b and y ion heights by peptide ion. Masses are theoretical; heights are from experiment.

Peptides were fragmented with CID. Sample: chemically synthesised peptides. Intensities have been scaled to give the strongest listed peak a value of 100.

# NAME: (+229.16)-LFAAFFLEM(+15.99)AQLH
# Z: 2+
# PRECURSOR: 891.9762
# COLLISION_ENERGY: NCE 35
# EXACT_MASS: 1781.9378
926.534=100% b6
1168.660=97% b8
1627.876=93% b12
1039.618=86% b7
779.465=80% b5
1514.792=59% b11
632.397=41% b4
1386.733=30% b10
1315.696=28% b9
561.360=24% b3
490.323=23% b2
1151.555=23% y9
615.292=21% y5
1440.698=21% y12
1004.487=19% y8
343.254=18% b1
1293.630=17% y11
857.419=16% y7
744.334=14% y6
1222.593=14% y10
269.161=11% y2
468.257=11% y4
372.671=5% y6^2
397.219=5% y3
647.318=2% y11^2
720.853=2% y12^2
576.281=1% y9^2

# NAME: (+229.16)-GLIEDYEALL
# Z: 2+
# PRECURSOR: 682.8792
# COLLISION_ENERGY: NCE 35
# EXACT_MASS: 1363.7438
1120.572=100% b8
1049.535=13% b7
245.186=9% y2
920.493=9% b6
608.329=4% y5

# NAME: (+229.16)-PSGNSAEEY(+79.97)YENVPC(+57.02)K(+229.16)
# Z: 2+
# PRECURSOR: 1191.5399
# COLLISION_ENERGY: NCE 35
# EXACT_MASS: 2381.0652
633.359=100% y3
1749.721=59% b13
1650.652=14% b12
732.428=12% y4
846.471=12% y5
872.431=12% b7
1001.474=12% b8
1138.576=12% y7
1536.609=10% b11
376.276=9% y1
743.389=8% b6
585.319=6% b4
975.513=6% y6
1244.503=6% b9
1381.606=6% y8
672.351=5% b5
1407.567=5% b10
536.306=4% y2
1510.649=3% y9
1710.728=3% y11
1797.760=3% y12
414.255=2% b2
471.276=2% b3
1968.825=2% y14
984.916=1% y14^2

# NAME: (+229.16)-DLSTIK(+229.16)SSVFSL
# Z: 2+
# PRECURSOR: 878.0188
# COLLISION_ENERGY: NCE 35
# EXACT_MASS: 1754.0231
695.421=100% b9^2
768.956=76% b10^2
812.472=70% b11^2
645.887=52% b8^2
646.361=26% b4
996.593=18% y7
602.371=17% b7^2
345.197=16% b1
558.855=13% b6^2
545.313=12% b3
759.445=12% b5
1297.756=12% y10
1410.841=12% y11
1109.677=9% y8
458.281=8% b2
1210.724=8% y9
1116.703=5% b6
1203.735=2% b7
1290.767=2% b8
1389.835=2% b9

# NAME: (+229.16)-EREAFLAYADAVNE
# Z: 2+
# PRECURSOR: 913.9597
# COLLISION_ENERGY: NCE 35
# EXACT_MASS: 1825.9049
698.359=100% b10^2
733.878=55% b11^2
840.433=36% b13^2
783.412=32% b12^2
1046.583=11% b7
605.327=8% b8^2
640.845=7% b9^2
1209.646=7% b8
975.546=6% b6
1565.816=5% b12
1280.684=4% b9
1395.711=4% b10
1466.748=4% b11
523.795=3% b7^2
862.462=3% b5
515.314=2% b2
715.394=2% b4
644.357=1% b3
781.336=1% y7
1468.707=1% y13